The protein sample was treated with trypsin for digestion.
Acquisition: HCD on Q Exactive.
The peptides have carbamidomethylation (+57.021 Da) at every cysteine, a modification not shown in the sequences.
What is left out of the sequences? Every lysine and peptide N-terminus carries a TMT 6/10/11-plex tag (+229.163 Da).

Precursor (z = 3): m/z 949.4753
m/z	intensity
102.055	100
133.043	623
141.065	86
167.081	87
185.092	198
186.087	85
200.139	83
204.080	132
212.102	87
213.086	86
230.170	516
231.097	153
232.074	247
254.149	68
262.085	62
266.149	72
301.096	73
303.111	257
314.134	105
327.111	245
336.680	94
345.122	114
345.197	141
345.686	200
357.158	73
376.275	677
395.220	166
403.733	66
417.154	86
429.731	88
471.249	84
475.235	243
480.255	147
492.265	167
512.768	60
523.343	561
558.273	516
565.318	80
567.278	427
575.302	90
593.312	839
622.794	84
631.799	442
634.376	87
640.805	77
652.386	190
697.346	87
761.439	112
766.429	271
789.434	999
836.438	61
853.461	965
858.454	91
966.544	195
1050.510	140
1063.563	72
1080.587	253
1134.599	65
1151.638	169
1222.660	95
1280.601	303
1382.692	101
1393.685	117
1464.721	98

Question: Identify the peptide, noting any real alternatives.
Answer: DFTPVCTTELACAANISNEFK
Certainty: almost certain, 99%
Other candidates: none

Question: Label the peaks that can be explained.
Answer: [(376.275, "y1"), (523.343, "y2"), (652.386, "y3"), (766.429, "y4"), (853.461, "y5"), (966.544, "y6"), (1080.587, "y7"), (1222.660, "y9"), (1382.692, "y10"), (345.197, "b1"), (492.265, "b2"), (593.312, "b3"), (789.434, "b5"), (1050.510, "b7"), (1280.601, "b9"), (1393.685, "b10"), (1464.721, "b11"), (634.376, "y3-18"), (836.438, "y5-17"), (1063.563, "y7-17"), (1134.599, "y8-17"), (575.302, "b3-18"), (565.318, "a3"), (761.439, "a5"), (186.087, "int AN"), (204.080, "int AC-28"), (213.086, "int TE-18"), (231.097, "int TE"), (232.074, "int AC"), (262.085, "int CT"), (303.111, "int ACA"), (357.158, "int PVC"), (417.154, "int CAAN"), (102.055, "Imm-E"), (133.043, "Imm-C(cam)"), (230.170, "cleaved tag")]